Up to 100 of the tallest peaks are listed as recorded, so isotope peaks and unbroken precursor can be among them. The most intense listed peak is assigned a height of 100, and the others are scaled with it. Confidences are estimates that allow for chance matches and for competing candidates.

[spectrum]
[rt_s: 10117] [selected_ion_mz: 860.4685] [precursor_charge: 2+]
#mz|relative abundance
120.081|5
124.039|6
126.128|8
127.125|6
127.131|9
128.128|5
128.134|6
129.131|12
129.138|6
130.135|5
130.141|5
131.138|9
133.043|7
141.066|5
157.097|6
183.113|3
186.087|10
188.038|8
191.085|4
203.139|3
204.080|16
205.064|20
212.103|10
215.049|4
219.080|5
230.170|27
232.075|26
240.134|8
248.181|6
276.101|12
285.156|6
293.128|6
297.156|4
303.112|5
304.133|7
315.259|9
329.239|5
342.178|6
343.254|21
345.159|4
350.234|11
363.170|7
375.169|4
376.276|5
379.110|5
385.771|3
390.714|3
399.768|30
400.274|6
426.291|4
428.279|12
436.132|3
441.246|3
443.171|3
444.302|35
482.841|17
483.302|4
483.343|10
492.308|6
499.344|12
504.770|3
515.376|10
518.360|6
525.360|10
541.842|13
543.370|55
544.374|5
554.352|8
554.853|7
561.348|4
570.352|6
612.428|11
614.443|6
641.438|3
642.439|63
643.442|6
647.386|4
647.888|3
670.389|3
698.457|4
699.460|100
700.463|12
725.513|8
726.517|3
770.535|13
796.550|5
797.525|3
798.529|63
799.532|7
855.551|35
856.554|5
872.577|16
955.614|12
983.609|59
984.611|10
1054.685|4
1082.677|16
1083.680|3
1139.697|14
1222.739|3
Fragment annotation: 203.139 -> y2, 363.170 -> y3, 343.254 -> b1, 444.302 -> b2, 543.370 -> b3, 642.439 -> b4, 699.460 -> b5, 798.529 -> b6, 855.551 -> b7, 983.609 -> b8, 1082.677 -> b9, 1139.697 -> b10, 345.159 -> y3-H2O, 426.291 -> b2-H2O, 525.360 -> b3-H2O, 1222.739 -> b11-CH4SO, 315.259 -> a1, 515.376 -> a3, 614.443 -> a4, 770.535 -> a6, 955.614 -> a8, 1054.685 -> a9, 157.097 -> internal VG, 186.087 -> internal GQ, 191.085 -> internal M[Oxidation]A-CO, 204.080 -> internal AC[Carbamidomethyl]-CO, 205.064 -> internal GM[Oxidation], 219.080 -> internal M[Oxidation]A, 232.075 -> internal AC[Carbamidomethyl], 276.101 -> internal GM[Oxidation]A, 285.156 -> internal VGQ, 303.112 -> internal AC[Carbamidomethyl]A, 304.133 -> internal VGM[Oxidation], 342.178 -> internal GVGQ, 375.169 -> internal VGM[Oxidation]A, 379.110 -> internal M[Oxidation]AC[Carbamidomethyl], 436.132 -> internal GM[Oxidation]AC[Carbamidomethyl], 133.043 -> immonium C(cam), 230.170 -> intact tag, 126.128 -> tag reporter, 127.125 -> tag reporter, 127.131 -> tag reporter, 128.128 -> tag reporter, 128.134 -> tag reporter, 129.131 -> tag reporter, 129.138 -> tag reporter, 130.135 -> tag reporter, 130.141 -> tag reporter, 131.138 -> tag reporter, 544.374 -> b3 M+1, 643.442 -> b4 M+1, 700.463 -> b5 M+1, 799.532 -> b6 M+1, 856.554 -> b7 M+1, 984.611 -> b8 M+1, 1083.680 -> b9 M+1
Sequence: [TMT6plex]-ITVVGVGQVGM[Oxidation]AC[Carbamidomethyl]AI, probability 99%
Modifications: a TMT 6/10/11-plex tag on the N-terminus, oxidation on M11 and carbamidomethylation on C13
Molecular formula: C71[13C]4H131N18[15N]O22S2
Error: -2.2 ppm
Matched intensity: 73%
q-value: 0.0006
Source protein: L-lactate dehydrogenase B chain (LDHB, P07195)
Position in protein: 24-38
Measured neutral mass: 1718.922 Da
Termini: one end was not made by the enzyme
Order not shown by the fragments: M11-A12, A14-I15

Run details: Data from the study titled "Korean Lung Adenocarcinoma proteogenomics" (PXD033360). In terms of species, the sample is from Homo sapiens. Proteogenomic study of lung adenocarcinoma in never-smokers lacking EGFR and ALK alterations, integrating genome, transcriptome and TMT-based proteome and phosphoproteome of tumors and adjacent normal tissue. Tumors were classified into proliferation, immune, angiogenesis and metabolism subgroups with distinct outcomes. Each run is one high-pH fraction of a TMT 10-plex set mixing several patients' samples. Sample conditions: material: lung tissue; clinical group: never-smoker lung adenocarcinoma without EGFR or ALK alteration; extract: tryptic peptides, high-pH reversed-phase fraction, global proteome; fraction: 14. Digestion enzyme: trypsin. Instrument used: Q Exactive. Fragmentation used: HCD.